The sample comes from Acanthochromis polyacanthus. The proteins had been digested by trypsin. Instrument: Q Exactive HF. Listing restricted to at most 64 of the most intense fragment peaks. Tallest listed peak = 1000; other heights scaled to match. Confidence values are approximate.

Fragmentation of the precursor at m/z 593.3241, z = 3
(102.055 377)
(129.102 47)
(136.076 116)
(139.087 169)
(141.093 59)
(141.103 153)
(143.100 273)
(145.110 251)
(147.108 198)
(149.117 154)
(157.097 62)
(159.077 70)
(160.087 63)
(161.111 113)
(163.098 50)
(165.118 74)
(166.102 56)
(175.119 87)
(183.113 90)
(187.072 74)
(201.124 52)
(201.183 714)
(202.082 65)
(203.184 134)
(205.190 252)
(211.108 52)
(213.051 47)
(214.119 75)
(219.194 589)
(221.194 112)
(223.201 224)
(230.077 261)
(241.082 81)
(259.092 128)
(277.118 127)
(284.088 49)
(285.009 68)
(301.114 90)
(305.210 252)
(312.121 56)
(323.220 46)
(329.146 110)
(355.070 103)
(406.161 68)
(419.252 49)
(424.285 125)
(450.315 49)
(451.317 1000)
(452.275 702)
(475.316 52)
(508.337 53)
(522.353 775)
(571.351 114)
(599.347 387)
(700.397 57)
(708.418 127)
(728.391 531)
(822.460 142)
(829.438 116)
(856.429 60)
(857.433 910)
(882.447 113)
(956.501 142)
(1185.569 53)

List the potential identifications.
[+304.2054]-FFEEVNDAAK[+304.2054] (0.99)

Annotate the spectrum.
102.055 is immonium E, 159.077 is int DA-CO, 187.072 is int DA, 202.082 is int ND-CO, 214.119 is int VN, 230.077 is int ND, 241.082 is int EE-H2O, 259.092 is int EE, 277.118 is int FE, 301.114 is int NDA, 305.210 is tag ion, 329.146 is int VND, 406.161 is int FEE, 424.285 is a1, 451.317 is y1, 522.353 is y2, 571.351 is a2, 599.347 is b2, 700.397 is a3, 708.418 is y4, 728.391 is b3, 822.460 is y5, 829.438 is a4, 857.433 is b4, 956.501 is b5, 1185.569 is b7

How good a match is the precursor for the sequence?
m/z calculated: 593.3242. Resulting error: -0.2 ppm.

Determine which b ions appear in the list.
b2, b3, b4, b5 and b7.

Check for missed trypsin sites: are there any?
There are none.